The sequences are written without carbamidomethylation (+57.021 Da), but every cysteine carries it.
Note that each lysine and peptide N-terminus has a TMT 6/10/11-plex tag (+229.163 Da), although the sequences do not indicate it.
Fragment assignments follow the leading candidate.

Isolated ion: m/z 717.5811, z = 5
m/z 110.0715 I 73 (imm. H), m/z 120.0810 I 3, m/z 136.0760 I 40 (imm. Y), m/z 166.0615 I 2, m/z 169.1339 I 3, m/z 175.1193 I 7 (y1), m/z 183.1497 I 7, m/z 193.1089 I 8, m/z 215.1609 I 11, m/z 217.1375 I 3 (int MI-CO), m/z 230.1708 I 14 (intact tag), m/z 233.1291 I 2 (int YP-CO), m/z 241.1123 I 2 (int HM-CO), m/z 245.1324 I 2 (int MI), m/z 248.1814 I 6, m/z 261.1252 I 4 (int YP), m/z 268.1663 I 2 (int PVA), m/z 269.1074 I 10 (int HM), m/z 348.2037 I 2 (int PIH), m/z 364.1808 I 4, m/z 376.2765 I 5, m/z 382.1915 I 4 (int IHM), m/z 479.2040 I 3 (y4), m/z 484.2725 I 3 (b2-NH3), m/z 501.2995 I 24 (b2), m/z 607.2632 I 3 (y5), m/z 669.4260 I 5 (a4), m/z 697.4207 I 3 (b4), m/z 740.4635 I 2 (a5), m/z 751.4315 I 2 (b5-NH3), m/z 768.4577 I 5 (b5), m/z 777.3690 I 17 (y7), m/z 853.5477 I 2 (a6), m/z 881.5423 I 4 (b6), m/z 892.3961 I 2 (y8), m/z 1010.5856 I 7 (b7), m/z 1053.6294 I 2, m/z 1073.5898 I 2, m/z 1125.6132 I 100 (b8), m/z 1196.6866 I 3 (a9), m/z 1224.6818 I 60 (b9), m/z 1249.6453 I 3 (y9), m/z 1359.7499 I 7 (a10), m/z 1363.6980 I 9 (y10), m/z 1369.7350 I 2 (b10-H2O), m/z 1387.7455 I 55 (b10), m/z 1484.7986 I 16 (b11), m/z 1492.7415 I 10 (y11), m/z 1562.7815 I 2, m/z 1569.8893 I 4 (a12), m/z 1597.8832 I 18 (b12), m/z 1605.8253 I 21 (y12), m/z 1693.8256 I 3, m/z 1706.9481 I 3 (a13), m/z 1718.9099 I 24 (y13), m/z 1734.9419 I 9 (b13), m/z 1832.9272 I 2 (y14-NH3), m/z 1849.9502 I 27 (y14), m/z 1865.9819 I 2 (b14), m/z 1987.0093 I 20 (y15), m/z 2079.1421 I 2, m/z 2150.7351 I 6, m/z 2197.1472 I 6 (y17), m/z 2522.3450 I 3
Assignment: RDPVALEDVYPIHMILENKDGIQGSCR (0.99)
Modified residues: only the fixed ones
Theoretical neutral mass: 3582.8693 Da
Precursor error: -0.0 ppm
Intensity explained: 90%
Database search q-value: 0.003
Neutral mass: 3582.869 Da
Order not shown by the fragments: R1-D2, P3-V4, G21-I22, G24-C26

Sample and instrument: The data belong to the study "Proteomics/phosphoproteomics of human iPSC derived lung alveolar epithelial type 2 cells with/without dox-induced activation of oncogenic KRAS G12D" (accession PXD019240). Origin (species): Homo sapiens. The protease here was trypsin. The spectra were recorded on Q Exactive HF-X. These are deconvoluted peaks, so an ion of higher charge, the precursor included, can appear at its 1+ m/z.